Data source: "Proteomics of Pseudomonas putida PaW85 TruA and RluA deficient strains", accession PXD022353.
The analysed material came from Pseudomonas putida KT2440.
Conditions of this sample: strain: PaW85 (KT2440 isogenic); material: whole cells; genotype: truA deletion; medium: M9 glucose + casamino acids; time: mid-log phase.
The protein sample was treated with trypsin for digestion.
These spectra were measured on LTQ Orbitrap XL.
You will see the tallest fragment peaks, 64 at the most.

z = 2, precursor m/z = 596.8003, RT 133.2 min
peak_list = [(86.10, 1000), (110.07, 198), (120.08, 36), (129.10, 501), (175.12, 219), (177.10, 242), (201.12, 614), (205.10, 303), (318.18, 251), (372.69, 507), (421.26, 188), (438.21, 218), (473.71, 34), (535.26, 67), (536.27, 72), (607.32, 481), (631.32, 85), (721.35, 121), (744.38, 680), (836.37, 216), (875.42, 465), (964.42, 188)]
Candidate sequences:
1) GFIMHADFVR (very high)
Molecular formula: C55H81N15O13S | Precursor mass error: +0.1 ppm | Explained intensity: 73% | Bonds covered: 7 of 9 | Measured neutral mass: 1191.586 Da | Order not fixed by the main ion series: G1-F2, F8-V9
Identified fragments:
86.10 → Imm-L/I
110.07 → Imm-H
120.08 → Imm-F
175.12 → y1
177.10 → a2
205.10 → b2
318.18 → b3
372.69 → y6++
421.26 → y3
438.21 → y7++
536.27 → y4
607.32 → y5
744.38 → y6
875.42 → y7